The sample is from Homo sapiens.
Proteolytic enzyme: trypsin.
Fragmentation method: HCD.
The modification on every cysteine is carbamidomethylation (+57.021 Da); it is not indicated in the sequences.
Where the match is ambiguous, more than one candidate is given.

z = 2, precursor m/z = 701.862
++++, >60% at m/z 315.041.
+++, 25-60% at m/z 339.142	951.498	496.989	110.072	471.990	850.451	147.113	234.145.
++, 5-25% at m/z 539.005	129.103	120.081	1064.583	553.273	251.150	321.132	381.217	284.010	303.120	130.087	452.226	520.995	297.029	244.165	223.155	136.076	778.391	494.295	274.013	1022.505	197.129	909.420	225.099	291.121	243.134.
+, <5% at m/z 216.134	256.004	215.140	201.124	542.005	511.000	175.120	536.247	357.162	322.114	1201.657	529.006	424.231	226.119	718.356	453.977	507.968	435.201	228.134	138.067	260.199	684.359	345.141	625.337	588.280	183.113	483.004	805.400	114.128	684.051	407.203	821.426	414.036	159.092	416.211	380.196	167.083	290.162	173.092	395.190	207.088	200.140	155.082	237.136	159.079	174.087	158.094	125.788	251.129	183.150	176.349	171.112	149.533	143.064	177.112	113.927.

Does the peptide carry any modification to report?
Nope.

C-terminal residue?
It is lysine (K).

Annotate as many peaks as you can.
147.113 = y(1) | 234.145 = y(2) | 381.217 = y(3) | 494.295 = y(4) | 625.337 = y(5) | 850.451 = y(7) | 951.498 = y(8) | 1064.583 = y(9) | 1201.657 = y(10) | 339.142 = b(3) | 452.226 = b(4) | 553.273 = b(5) | 778.391 = b(7) | 909.420 = b(8) | 1022.505 = b(9) | 129.103 = y(1)-H2O | 130.087 = y(1)-NH3 | 216.134 = y(2)-H2O | 321.132 = b(3)-H2O | 322.114 = b(3)-NH3 | 435.201 = b(4)-NH3 | 536.247 = b(5)-NH3 | 174.087 = a(2) | 424.231 = a(4) | 197.129 = int(IT-H2O) | 207.088 = int(SH-H2O) | 215.140 = int(IT) | 223.155 = int(HI-CO) | 225.099 = int(SH) | 226.119 = int(PQ) | 251.150 = int(HI) | 357.162 = int(PQM) | 110.072 = immonium H | 120.081 = immonium F

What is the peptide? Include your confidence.
NSHITPQMLFSK (prob. 99%)

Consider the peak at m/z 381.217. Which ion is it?
m/z 381.217 is assigned as y(3), that is, the last 3 residues (FSK), charge 1+.